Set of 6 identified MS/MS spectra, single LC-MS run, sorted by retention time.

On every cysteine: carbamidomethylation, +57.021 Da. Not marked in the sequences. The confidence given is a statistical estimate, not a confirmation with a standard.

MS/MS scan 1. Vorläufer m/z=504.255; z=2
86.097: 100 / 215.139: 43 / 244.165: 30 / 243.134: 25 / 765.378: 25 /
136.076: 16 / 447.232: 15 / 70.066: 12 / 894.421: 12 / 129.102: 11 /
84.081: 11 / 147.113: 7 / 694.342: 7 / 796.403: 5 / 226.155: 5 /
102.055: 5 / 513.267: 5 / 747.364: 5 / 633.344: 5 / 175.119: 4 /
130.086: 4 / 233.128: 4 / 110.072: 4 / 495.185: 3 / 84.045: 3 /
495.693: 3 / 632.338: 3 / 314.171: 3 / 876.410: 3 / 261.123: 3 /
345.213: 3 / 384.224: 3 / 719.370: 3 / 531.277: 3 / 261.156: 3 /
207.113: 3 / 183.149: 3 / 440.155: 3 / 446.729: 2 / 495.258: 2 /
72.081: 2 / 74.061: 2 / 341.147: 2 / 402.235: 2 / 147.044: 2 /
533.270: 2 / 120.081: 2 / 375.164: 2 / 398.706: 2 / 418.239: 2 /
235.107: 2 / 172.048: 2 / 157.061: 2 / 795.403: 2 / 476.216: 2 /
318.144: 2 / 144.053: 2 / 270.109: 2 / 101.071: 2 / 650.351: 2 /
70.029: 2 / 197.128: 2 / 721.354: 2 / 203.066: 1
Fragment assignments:
147.113: y1
244.165: y2
345.213: y3
402.235: y4
531.277: y5
694.342: y6
765.378: y7
894.421: y8
243.134: b2
314.171: b3
129.102: y1-H2O
130.086: y1-NH3
226.155: y2-H2O
384.224: y4-H2O
513.267: y5-H2O
747.364: y7-H2O
876.410: y8-H2O
215.139: a2
207.113: internal AY-CO
235.107: internal AY
70.066: imm P
74.061: imm T
84.045: imm E-H2O
84.081: imm K-NH3
86.097: imm L/I
102.055: imm E
136.076: imm Y
What it could be:
* IEAYT[+27.9949]GTPK, probability 90%
Bonds covered: 8 of 8
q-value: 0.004
From protein: Outer membrane protein (PBR_0330, D8DXY1)
Location: 292-300

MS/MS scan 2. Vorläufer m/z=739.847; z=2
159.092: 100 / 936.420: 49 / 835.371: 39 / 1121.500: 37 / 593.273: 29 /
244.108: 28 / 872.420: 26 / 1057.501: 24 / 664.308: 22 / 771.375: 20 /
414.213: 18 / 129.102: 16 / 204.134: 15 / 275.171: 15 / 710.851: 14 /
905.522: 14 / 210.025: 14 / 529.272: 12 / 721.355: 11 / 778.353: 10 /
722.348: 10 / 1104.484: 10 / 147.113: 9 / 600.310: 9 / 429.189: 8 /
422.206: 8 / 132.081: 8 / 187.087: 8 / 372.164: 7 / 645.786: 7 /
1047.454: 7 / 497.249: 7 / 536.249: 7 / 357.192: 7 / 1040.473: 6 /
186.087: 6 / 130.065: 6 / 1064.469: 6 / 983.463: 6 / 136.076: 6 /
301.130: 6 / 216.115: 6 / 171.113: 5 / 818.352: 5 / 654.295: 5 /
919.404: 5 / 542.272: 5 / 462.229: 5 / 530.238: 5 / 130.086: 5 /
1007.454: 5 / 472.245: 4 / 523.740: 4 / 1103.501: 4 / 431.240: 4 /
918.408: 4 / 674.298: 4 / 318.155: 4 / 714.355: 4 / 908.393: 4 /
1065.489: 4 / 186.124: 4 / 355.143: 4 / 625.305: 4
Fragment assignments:
147.113: y1
204.134: y2
275.171: y3
422.206: y4
536.249: y5
593.273: y6
664.308: y7
778.353: y8
835.371: y9
936.420: y10
1064.469: y11
1121.500: y12
654.295: y13++
171.113: b2
357.192: b3
414.213: b4
542.272: b5
129.102: y1-H2O
130.086: y1-NH3
186.124: y2-H2O
529.272: y6-CH4SO
600.310: y7-CH4SO
714.355: y8-CH4SO
771.375: y9-CH4SO
818.352: y9-NH3
872.420: y10-CH4SO
918.408: y10-H2O
1047.454: y11-NH3
523.740: y11-H2O++
1057.501: y12-CH4SO
645.786: y13-NH3++
625.305: b6-H2O
186.087: internal GQ
216.115: internal GW-CO
244.108: internal GW
301.130: internal GWG
372.164: internal WGQ
429.189: internal GWGQ
159.092: imm W
919.404: y10-H2O 13C
What it could be:
* IGWGQTGNAGNM[+15.9949]AGK selected as M+1, probability 99%
Bonds covered: 13 of 14
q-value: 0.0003
From protein: TonB-dependent receptor, plug (PBR_0911, D8DVB1)
Location: 667-681

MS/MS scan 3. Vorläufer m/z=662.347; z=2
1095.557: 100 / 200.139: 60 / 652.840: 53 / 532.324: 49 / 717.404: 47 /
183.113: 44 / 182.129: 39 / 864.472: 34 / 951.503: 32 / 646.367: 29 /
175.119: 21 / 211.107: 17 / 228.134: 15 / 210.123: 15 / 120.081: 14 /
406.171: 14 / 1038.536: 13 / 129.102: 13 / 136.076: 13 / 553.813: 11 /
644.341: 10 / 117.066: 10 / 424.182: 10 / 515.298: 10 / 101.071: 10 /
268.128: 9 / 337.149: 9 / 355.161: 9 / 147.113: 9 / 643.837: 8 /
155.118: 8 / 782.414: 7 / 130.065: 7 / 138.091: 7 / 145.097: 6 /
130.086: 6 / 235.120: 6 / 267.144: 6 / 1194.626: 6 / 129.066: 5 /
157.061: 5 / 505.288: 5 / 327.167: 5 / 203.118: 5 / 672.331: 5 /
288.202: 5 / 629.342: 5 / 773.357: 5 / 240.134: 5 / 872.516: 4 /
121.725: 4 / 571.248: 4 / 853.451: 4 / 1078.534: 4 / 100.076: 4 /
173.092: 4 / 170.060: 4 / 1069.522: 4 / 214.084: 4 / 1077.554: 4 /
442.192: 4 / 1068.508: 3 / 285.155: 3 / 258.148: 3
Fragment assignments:
175.119: y1
288.202: y2
532.324: y4
646.367: y5
717.404: y6
864.472: y7
951.503: y8
1038.536: y9
1095.557: y10
1194.626: y11
228.134: b2
285.155: b3
515.298: y4-NH3
629.342: y5-NH3
1077.554: y10-H2O
1078.534: y10-NH3
210.123: b2-H2O
211.107: b2-NH3
267.144: b3-H2O
268.128: b3-NH3
355.161: b4-NH3
442.192: b5-NH3
773.357: b8-H2O
101.071: a1
200.139: a2
652.840: precursor-H2O++
120.081: imm F
What it could be:
* QVGSSFANPFLR selected as M+1, probability 99%
Bonds covered: 10 of 11
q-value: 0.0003
From protein: Uncharacterized protein (PBR_1497, D8DTR3)
Location: 2063-2074

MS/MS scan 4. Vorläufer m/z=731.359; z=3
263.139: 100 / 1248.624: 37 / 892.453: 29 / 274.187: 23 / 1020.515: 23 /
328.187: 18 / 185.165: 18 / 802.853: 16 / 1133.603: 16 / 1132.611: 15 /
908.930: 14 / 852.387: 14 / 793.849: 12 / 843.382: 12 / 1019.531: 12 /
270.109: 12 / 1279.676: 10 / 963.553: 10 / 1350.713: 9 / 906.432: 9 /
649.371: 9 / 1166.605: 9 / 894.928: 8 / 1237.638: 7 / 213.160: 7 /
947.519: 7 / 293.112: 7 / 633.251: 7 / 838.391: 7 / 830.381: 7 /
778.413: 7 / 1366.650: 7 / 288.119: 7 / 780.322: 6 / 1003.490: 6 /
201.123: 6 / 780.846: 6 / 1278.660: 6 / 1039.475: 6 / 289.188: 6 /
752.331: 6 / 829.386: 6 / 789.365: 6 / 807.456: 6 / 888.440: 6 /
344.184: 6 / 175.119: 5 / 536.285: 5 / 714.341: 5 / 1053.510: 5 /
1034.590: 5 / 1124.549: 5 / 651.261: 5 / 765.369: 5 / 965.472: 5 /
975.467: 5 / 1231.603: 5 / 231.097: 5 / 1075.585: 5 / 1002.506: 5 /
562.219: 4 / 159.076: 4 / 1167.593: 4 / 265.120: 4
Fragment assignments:
263.139: y2
159.076: b2
288.119: b3
651.261: b6
752.331: b14++
802.853: b15++
852.387: b16++
908.930: b17++
965.472: b18++
270.109: b3-H2O
562.219: b5-H2O
633.251: b6-H2O
780.322: b7-H2O
793.849: b15-H2O++
843.382: b16-H2O++
What it could be:
* GTEYEAFGGNKPDHTVILPF, probability 90%
Bonds covered: 8 of 19
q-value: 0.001
From protein: Alpha-glucosidase (susB, D8DXY7)
Location: 515-534

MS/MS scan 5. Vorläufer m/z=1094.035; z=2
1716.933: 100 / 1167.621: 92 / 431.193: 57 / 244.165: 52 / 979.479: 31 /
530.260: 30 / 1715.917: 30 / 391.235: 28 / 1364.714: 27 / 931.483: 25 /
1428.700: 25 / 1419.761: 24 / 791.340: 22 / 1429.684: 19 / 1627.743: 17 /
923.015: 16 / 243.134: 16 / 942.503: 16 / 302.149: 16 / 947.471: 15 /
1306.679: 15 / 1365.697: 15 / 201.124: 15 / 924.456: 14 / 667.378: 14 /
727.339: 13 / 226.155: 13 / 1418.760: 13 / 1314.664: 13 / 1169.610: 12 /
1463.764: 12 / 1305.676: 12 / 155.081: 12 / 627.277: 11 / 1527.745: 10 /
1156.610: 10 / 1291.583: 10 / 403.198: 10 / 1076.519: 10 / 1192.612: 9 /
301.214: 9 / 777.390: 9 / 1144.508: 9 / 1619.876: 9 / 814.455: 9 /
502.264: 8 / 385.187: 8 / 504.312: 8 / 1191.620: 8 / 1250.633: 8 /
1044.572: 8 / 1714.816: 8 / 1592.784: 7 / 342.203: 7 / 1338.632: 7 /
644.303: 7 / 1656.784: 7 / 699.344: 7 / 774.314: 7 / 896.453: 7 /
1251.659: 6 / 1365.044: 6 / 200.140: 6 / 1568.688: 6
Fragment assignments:
244.165: y2
391.235: y3
504.312: y4
667.378: y5
814.455: y6
942.503: y8
1167.621: y10
1314.664: y11
1428.700: y12
1527.745: y13
1656.784: y14
979.479: y17++
530.260: b5
226.155: y2-H2O
1463.764: y13-CH4SO
201.124: a2
502.264: a5
302.149: internal PGF
431.193: internal PGFE
644.303: internal PGFEVN
What it could be:
* DIPGFEVNM[+15.9949]PQGAFYLFPK selected as M+1, probability 99%
Bonds covered: 12 of 18
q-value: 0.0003
From protein: Aminotransferase (PBR_1101, D8E011)
Location: 309-327

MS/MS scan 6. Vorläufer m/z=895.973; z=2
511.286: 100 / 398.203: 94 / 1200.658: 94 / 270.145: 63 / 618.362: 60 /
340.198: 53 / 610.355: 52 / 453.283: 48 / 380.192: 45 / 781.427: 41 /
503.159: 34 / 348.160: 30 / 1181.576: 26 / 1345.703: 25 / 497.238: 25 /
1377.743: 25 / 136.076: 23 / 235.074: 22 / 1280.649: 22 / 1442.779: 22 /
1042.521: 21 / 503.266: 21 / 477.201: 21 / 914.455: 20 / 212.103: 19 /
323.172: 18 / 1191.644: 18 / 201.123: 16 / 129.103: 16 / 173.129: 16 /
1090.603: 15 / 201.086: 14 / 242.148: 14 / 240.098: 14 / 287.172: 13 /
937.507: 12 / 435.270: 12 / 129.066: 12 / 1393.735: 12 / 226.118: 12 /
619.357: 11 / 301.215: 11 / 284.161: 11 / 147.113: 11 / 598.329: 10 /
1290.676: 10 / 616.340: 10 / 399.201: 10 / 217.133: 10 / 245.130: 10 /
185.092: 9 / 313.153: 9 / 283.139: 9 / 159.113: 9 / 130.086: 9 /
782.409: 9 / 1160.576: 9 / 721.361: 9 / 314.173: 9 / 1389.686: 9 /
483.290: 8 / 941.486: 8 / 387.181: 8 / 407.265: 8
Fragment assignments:
407.265: y3
618.362: y5
781.427: y6
937.507: y8
1181.576: y10
1280.649: y11
1393.735: y12
270.145: b2
398.203: b3
511.286: b4
610.355: b5
380.192: b3-H2O
242.148: a2
483.290: a4
340.198: internal PNK
453.283: internal PNKL
136.076: imm Y
What it could be:
* [+27.9949]-IQQLVDEGVYPNKLF, probability 90%
Bonds covered: 8 of 14
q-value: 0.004
From protein: Uncharacterized protein (PBR_2836, D8DT83)
Location: 290-304

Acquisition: The sample was obtained from Segatella baroniae B14. Recorded for this sample: strain: B14; material: cells; medium: M2-B. The enzyme used for digestion was trypsin. Fragmentation by HCD; spectra measured on Q Exactive HF.